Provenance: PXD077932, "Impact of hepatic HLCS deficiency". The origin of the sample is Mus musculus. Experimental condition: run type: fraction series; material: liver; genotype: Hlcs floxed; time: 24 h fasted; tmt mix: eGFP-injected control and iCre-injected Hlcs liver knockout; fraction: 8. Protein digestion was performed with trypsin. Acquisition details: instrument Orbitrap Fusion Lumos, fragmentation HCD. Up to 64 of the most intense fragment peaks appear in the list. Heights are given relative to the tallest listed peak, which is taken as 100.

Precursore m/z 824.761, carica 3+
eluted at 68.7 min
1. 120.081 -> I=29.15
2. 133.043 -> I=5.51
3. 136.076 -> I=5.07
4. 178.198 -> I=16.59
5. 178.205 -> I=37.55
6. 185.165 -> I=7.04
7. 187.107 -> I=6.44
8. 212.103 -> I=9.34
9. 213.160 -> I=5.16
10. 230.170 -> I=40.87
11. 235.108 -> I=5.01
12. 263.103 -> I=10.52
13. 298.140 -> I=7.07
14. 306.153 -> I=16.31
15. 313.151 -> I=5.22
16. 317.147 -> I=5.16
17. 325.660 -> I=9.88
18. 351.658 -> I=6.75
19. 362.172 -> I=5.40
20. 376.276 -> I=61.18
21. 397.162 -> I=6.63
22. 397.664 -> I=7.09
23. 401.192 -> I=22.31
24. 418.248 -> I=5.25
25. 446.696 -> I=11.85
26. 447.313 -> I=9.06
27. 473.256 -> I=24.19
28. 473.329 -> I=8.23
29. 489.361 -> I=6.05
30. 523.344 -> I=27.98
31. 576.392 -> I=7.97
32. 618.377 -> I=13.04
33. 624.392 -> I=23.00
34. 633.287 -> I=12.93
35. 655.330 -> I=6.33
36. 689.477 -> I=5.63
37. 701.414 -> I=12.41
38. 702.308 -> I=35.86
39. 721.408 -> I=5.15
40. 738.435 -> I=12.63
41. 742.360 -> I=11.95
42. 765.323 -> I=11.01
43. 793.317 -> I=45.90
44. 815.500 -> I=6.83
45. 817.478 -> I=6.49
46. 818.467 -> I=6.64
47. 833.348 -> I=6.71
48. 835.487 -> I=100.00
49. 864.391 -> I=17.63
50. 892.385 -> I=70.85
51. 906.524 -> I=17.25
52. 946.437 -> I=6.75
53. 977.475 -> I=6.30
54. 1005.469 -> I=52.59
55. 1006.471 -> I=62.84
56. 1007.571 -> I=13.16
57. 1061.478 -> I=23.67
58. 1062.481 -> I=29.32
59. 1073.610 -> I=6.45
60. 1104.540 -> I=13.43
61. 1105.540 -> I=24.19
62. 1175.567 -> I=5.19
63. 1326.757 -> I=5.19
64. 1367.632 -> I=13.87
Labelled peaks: 120.081 is immonium F | 133.043 is immonium C(cam) | 185.165 is internal-VL-CO | 212.103 is internal-PN | 213.160 is internal-VL | 230.170 is intact tag | 235.108 is internal-FD-CO | 263.103 is internal-FD | 313.151 is internal-PNT | 362.172 is internal-VFD | 376.276 is y1 | 418.248 is y5(2+) | 473.256 is b3 | 523.344 is y2 | 624.392 is y3 | 633.287 is b4 | 721.408 is y4-NH3 | 738.435 is y4 | 765.323 is a5 | 793.317 is b5 | 817.478 is y5-H2O | 818.467 is y5-NH3 | 835.487 is y5 | 864.391 is a6 | 892.385 is b6 | 906.524 is y6 | 977.475 is a7 | 1005.469 is b7 | 1006.471 is b7+i | 1007.571 is y7 | 1104.540 is b8
First choice: (tmt)-GADC(cam)C(cam)VLVFDVTAPNTFK(tmt)
Est. probability: 99%
Molecular formula: C104[13C]8H176N24[15N]2O32S2 | Monoisotopic mass: 2471.2594 Da | Explained intensity: 64% | Protein: Ras-related protein Rab-7a (Rab7a, P51150) | Taxon: Mus musculus | Neutral mass: 2471.261 Da